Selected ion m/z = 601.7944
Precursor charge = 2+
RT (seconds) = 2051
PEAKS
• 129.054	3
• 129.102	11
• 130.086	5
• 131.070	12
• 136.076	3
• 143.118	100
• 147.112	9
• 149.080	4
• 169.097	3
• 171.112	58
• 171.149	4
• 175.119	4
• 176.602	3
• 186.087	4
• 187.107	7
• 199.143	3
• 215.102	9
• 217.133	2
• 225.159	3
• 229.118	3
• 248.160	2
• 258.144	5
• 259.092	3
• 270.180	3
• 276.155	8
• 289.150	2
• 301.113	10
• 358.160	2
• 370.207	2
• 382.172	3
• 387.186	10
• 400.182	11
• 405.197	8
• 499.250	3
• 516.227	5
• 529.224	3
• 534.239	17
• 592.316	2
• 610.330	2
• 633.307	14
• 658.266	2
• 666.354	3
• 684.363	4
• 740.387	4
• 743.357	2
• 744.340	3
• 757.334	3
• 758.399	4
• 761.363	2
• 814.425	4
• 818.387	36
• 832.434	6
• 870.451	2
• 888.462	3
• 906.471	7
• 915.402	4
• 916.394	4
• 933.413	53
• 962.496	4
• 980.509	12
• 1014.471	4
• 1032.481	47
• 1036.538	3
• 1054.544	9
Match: AVVDGQVEEEK
Probability correct: 99%
Precursor error: -7.0 ppm | Bond coverage: 9 of 10 | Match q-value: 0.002 | Observed mass: 1201.574 Da | Peptide ends: one end was not made by the enzyme | Order not shown by the fragments: A1-V2
Labelled peaks: 143.12 a2, 171.11 b2, 933.41 y8, 1032.48 y9, 818.39 y7, 534.24 y4, 633.31 y5, 129.10 y1-H2O, 400.18 int. VDGQ, 387.19 y3-H2O, 301.11 int. DGQ, 147.11 y1, 215.10 int. VD, 405.20 y3, 276.16 y2, 187.11 int. VD-CO, 258.14 y2-H2O, 516.23 y4-H2O, 130.09 y1-NH3, 186.09 int. GQ, 915.40 y8-H2O, 171.15 int. VV-CO, 1014.47 y9-H2O, 916.39 y8-NH3, 270.18 b3, 229.12 int. VE, 259.09 int. EE, 744.34 y6-NH3, 199.14 int. VV, 743.36 y6-H2O, 358.16 int. VEE, 761.36 y6

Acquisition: Sample source (organism): Marchantia polymorpha. Digestion enzyme: trypsin. MS2 spectra: HCD, acquired on Orbitrap Exploris 480.